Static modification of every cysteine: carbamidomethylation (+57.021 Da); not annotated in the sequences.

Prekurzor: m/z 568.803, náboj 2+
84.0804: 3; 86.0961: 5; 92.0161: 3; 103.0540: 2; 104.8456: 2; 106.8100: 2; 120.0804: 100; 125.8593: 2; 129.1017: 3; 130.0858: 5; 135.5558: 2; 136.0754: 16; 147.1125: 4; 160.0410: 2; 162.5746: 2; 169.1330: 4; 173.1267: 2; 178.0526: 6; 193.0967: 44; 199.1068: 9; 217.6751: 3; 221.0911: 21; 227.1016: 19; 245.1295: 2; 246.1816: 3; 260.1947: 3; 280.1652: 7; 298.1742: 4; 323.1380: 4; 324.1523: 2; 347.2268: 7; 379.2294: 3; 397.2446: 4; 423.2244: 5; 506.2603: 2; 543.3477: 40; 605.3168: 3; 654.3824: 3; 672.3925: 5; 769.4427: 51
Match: GYFPEPVTVK
Confidence in the match: 99%
Molecular formula: C55H81N11O15; Intensity explained: 87%; Backbone bonds with an ion: 7 of 9; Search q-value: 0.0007; Measured neutral mass: 1135.591 Da; Order taken from the database: G1-Y2, P6-V7
What each peak is:
- y1+, 147.1125
- y2+, 246.1816
- y3+, 347.2268
- y5+, 543.3477
- y6+, 672.3925
- y7+, 769.4427
- b2+, 221.0911
- y1-H2O+, 129.1017
- y1-NH3+, 130.0858
- y6-H2O+, 654.3824
- a2+, 193.0967
- internal PE-CO, 199.1068
- internal PE, 227.1016
- internal FP, 245.1295
- internal PVT-H2O, 280.1652
- internal PVT, 298.1742
- internal PEP, 324.1523
- internal PVTV, 397.2446
- internal PEPV, 423.2244
- K-NH3 immonium, 84.0804
- F immonium, 120.0804
- Y immonium, 136.0754

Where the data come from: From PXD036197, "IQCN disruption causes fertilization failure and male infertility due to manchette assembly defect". Material from Mus musculus was analysed. The sample: strain: C57BL/6J; material: testis; time: 8 weeks of age; extract: calmodulin immunoprecipitation eluate. The proteins underwent trypsin digestion. Instrument: Q Exactive HF. Processing: isotope clusters collapsed and converted to charge 1; other peaks left as measured.